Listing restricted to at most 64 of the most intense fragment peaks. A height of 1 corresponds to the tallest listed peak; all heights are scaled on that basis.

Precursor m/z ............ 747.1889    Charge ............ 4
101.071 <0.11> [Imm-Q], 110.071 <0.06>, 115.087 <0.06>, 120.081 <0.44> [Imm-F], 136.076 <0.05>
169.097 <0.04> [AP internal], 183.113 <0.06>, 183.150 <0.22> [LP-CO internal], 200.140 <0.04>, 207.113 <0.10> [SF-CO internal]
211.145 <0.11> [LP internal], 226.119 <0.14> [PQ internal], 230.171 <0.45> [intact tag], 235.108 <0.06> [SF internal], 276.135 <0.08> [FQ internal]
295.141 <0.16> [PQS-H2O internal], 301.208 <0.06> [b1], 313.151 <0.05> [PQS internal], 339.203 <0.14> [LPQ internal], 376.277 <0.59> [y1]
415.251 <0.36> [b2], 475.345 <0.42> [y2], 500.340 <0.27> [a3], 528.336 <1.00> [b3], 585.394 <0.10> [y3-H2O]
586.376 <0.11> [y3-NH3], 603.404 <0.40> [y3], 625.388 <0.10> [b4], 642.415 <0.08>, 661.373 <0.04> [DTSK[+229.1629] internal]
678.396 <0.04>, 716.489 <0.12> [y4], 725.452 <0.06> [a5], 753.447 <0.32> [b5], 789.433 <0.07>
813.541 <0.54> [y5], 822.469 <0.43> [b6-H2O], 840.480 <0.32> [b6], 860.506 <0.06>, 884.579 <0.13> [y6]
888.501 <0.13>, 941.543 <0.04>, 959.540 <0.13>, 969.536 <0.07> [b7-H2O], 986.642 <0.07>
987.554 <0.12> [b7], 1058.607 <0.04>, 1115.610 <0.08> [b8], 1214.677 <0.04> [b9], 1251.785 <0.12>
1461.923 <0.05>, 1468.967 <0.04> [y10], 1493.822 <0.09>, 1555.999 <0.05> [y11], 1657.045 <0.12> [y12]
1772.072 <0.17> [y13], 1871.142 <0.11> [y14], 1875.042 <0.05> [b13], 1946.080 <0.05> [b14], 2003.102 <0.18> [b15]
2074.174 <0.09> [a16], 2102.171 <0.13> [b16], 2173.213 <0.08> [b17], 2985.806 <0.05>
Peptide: [+229.1629]-ANLPQSFQVDTSK[+229.1629]AGVAPLQVK[+229.1629] 99%
PTMs: a TMT 6/10/11-plex tag on the N-terminus, a TMT 6/10/11-plex tag on K13 and a TMT 6/10/11-plex tag on K22 | Elemental formula: C126[13C]12H228N31[15N]3O38 | Calculated mass: 2984.7267 Da | Precursor error: -0.1 ppm | Matched intensity: 88% | Protein match: Filamin-A (FLNA, P21333) | Position in protein: 1465-1486 | Protein's organism: Homo sapiens

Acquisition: Organism of origin: Homo sapiens. The sample: strain: iPSC line with NKX2-1 GFP and SFTPC tdTomato reporters; material: iPSC-derived alveolar epithelial type 2 cells; genotype: doxycycline-inducible KRAS G12D in AAVS1; extract: whole proteome; tmt mix: doxycycline vs vehicle. The digestion used trypsin. Spectrometer: Q Exactive HF-X. The software merged each recognised isotope cluster into one peak at charge 1.